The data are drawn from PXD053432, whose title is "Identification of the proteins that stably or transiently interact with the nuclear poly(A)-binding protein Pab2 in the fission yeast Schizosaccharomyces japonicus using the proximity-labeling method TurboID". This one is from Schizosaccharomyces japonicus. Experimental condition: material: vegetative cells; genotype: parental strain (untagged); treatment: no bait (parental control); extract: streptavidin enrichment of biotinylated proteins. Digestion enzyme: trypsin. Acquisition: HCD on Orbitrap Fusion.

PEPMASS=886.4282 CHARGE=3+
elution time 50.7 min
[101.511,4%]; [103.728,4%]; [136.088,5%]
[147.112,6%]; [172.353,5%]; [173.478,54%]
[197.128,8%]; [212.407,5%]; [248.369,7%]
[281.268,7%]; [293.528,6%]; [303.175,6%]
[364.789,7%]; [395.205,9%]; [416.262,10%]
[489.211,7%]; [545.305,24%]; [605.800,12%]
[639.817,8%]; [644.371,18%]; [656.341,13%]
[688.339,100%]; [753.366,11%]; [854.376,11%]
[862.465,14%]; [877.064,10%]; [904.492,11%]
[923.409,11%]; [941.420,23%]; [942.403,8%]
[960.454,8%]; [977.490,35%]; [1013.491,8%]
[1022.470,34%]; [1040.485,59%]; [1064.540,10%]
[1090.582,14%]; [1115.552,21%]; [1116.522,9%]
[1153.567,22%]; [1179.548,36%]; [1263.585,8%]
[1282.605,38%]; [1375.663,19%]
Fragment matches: 197.128 [internal-PV], 303.175 [y2], 395.205 [b4], 416.262 [y3], 545.305 [y4], 639.817 [y10^2], 644.371 [y5], 656.341 [y11-CH4SO^2], 688.339 [y11^2], 854.376 [b8], 904.492 [y7], 923.409 [b9-H2O], 941.420 [b9], 942.403 [b17-NH3^2], 1022.470 [b10-H2O], 1040.485 [b10], 1064.540 [y8], 1115.552 [y9-CH4SO], 1153.567 [b11], 1179.548 [y9], 1282.605 [b12], 1375.663 [y11]
Proposed sequence: GSIHAC[Carbamidomethyl]LDSVIEPVN[Deamidated]C[Carbamidomethyl]M[Oxidation]LVELQR (confidence 99%)
Modified residues: carbamidomethylation on C6, deamidation on N15, carbamidomethylation on C16 and oxidation on M17 | Theoretical neutral mass: 2656.2659 Da | Precursor mass error: -1.2 ppm | Explained intensity: 67% | Backbone bonds with an ion: 14 of 22 | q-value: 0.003 | From protein: Reticulon-like protein (rtn1, B6JZ25) | Protein positions: 305-327 | Species: Schizosaccharomyces japonicus | Observed mass: 2656.263 Da | Order not fixed by the main ion series: G1-H4, A5-D8, M17-L18, Q22-R23